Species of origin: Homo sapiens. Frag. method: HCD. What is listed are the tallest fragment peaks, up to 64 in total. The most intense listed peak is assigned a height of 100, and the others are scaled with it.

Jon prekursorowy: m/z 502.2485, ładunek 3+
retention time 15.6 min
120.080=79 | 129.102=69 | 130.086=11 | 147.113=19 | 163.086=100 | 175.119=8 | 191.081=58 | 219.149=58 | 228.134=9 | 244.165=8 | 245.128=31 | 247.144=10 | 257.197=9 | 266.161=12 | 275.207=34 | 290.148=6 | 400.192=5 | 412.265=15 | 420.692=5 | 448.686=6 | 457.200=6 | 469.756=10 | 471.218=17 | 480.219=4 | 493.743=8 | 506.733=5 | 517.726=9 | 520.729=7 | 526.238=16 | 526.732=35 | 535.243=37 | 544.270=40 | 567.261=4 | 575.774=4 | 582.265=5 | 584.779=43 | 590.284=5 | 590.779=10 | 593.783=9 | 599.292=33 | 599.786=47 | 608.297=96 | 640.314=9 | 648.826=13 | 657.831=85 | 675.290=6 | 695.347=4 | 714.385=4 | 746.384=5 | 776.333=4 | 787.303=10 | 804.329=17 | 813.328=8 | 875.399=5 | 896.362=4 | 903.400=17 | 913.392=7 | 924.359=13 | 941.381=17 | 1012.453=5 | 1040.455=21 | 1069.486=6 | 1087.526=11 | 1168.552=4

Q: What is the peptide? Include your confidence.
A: (+43.01)-FVQTC(+57.02)REEHKK
Probability: 0.99

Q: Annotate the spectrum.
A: {"120.080": "immonium F", "129.102": "y1-H2O+", "130.086": "y1-NH3+", "147.113": "y1+", "163.086": "a1+", "191.081": "b1+", "228.134": "VQ internal", "257.197": "y2-H2O+", "266.161": "HK internal", "275.207": "y2+", "290.148": "b2+", "400.192": "b3-H2O+", "412.265": "y3+", "493.743": "y7++", "544.270": "y8++", "599.292": "y9-H2O++", "599.786": "y9-NH3++", "608.297": "y9++", "648.826": "y10-H2O++", "657.831": "y10++", "1087.526": "y8+"}

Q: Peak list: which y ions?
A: y1, y2, y3, y7, y8, y9 and y10.

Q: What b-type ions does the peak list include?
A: b1 and b2.

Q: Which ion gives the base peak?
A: The peak at m/z 163.086 is assigned to a1+, which represents the first residue (F), charge 1+, minus CO.

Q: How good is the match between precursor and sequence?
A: m/z calculated: 502.2490. Resulting error: -1.0 ppm.